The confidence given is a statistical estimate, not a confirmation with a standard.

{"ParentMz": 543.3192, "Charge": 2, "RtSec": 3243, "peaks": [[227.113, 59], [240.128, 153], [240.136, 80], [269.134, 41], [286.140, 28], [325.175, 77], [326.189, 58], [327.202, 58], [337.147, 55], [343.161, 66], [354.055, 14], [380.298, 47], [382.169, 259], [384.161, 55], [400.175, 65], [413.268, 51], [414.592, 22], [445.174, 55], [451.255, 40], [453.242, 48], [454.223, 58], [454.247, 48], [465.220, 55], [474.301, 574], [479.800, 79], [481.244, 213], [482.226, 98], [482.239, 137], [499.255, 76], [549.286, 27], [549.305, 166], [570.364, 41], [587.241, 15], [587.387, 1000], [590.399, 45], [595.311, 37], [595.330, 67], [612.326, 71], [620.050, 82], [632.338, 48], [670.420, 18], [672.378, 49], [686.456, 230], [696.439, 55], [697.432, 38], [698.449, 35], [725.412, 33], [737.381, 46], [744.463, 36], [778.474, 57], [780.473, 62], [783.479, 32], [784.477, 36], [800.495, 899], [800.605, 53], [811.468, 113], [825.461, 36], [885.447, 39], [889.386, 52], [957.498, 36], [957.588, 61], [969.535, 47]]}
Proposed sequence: EGVNVILVSR
Certainty: 99%
Mods: none | Calculated monoisotopic mass: 1084.6241 Da | Precursor mass error: -0.2 ppm | Matched intensity: 59% | Backbone bonds with an ion: 5 of 9 | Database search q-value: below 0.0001 | Protein match: 3-oxoacyl-[acyl-carrier protein] reductase (SAMN05444388_102619, A0A1M5JN65) | Observed mass: 1084.624 Da
Explained peaks:
286.14 b3
327.20 int(NVI)
382.17 b4-H2O
400.18 b4
474.30 y4
481.24 b5-H2O
482.23 b5-NH3
499.26 b5
570.36 y5-NH3
587.39 y5
595.31 b6-NH3
612.33 b6
686.46 y6
725.41 b7
783.48 y7-NH3
800.50 y7

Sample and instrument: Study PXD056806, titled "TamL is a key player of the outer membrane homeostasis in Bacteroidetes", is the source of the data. Source organism: Flavobacterium johnsoniae. Sample details: medium: CYE medium. Peptides were produced with trypsin as the protease. Instrument | timsTOF Pro.